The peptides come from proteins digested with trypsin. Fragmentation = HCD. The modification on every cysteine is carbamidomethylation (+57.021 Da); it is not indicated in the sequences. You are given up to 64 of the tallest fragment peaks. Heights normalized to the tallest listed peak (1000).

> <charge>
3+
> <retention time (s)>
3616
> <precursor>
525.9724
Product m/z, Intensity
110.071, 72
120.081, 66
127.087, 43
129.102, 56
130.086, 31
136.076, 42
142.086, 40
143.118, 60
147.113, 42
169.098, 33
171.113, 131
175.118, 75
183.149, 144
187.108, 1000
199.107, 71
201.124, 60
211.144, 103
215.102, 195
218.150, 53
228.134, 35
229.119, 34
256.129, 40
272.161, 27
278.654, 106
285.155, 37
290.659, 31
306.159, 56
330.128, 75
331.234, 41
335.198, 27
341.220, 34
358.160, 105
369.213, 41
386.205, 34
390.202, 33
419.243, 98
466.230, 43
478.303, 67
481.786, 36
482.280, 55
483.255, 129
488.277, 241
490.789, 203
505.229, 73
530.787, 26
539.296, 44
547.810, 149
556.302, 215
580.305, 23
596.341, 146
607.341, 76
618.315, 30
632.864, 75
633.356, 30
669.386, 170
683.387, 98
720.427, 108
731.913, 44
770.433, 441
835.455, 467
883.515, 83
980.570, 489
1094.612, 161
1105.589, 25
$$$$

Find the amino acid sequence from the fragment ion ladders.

Neutral mass 1574.895 Da (precursor m/z 525.9724, 3+).

From the C-terminus, the y series, with water plus one proton (19.018) as its origin:
y1 175.118: +156.100 = R
y2 306.159: +131.041 = M
y3 419.243: +113.084 = L/I
y4 556.302: +137.059 = H
y5 669.386: +113.084 = L/I
y6 770.433: +101.047 = T
y7 883.515: +113.082 = L/I
y8 980.570: +97.055 = P
y9 1094.612: +114.042 = N
Last y -> MH+ (whole peptide): 481.29 = residues not identified by this step

b ladder from the N-terminus, baseline proton = 1.007:
b2 211.144: +210.137 = maybe L/I + P; order not shown
b4 369.213: +158.069 = maybe A + S, or G + T; order not shown
b6 596.341: +227.128 = maybe A + R, or L/I + N, or Q + V; order not shown

The complement of y 1094.612 lies 113.08 from b 369.213: L/I

Reading, N- to C-terminus: <gap 210.137><gap 158.069>LNPLTLHLMR (unresolved stretches are given as masses). L is written for L/I.

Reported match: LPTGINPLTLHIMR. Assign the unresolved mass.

LP accounts for the 210.137 gap (calc. 210.137).
TG accounts for the 158.069 gap (calc. 158.069).
The whole peptide comes to 1574.897 Da, against 1574.895 measured.

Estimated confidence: very high
Marked peaks: 175.118 = y1+ | 306.159 = y2+ | 419.243 = y3+ | 556.302 = y4+ | 278.654 = y4++ | 669.386 = y5+ | 335.198 = y5++ | 770.433 = y6+ | 883.515 = y7+ | 980.570 = y8+ | 490.789 = y8++ | 1094.612 = y9+ | 547.810 = y9++ | 632.864 = y11++ | 683.387 = y12++ | 731.913 = y13++ | 488.277 = y13+++ | 211.144 = b2+ | 369.213 = b4+ | 596.341 = b6+ | 481.786 = y8-H2O++ | 482.280 = y8-NH3++ | 539.296 = y9-NH3++ | 183.149 = a2+ | 341.220 = a4+ | 143.118 = GI-CO internal | 171.113 = GI internal | 199.107 = PT internal | 228.134 = IN internal | 256.129 = PTG internal | 272.161 = TGI internal | 285.155 = GIN internal | 386.205 = TGIN internal | 483.255 = PTGIN internal | 580.305 = PTGINP internal | 110.071 = H immonium
Probably mixed in: DVDLEFLAK (2+, m/z 525.28): 147.113 = y1+ | 215.102 = b2+ | 218.150 = y2+ | 330.128 = b3+ | 331.234 = y3+ | 478.303 = y4+ | 607.341 = y5+ | 720.427 = y6+ | 835.455 = y7+